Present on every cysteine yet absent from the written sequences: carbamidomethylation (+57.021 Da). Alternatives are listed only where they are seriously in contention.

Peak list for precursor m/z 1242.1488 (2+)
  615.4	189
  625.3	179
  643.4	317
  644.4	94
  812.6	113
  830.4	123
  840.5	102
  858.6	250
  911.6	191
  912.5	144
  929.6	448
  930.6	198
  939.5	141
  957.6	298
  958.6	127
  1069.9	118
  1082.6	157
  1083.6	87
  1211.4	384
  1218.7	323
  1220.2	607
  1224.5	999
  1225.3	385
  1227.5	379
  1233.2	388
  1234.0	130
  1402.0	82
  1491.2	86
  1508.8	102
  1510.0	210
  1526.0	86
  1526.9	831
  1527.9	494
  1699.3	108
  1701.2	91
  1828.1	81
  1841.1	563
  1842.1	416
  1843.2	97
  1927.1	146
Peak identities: 1082.6 y(11); 1526.9 y(15); 1841.1 y(19); 643.4 b(5); 858.6 b(8) +GSA; 957.6 b(9) +V; 1828.1 b(17); 1508.8 y(15)-H2O; 1510.0 y(15)-NH3; 625.3 b(5)-H2O; 840.5 b(8)-H2O; 939.5 b(9)-H2O; 830.4 a(8); 929.6 a(9); 615.4 a(5) or y(12)++; 1233.2 precursor-H2O++; 644.4 b(5) iso1; 958.6 b(9) iso1; 1083.6 y(11) iso1; 1527.9 y(15) iso1; 1842.1 y(19) iso1
Putative peptide: R(+10.01)TFVEGSAVPSLFGIQQGASGQAR(+10.01)
Match confidence: very likely, 90%
Modifications: a heavy SILAC label on R1 and a heavy SILAC label on R24 | Chemical formula: C95[13C]12H171N25[15N]8O34 | Precursor mass error: -0.0 ppm | Neutral mass: 2482.283 Da

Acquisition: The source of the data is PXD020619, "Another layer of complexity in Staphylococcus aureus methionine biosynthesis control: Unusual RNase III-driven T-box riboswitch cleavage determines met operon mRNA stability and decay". organism=Staphylococcus aureus subsp. aureus str. Newman. The digesting enzyme was trypsin. Fragment m/z values are accurate only to about 0.5.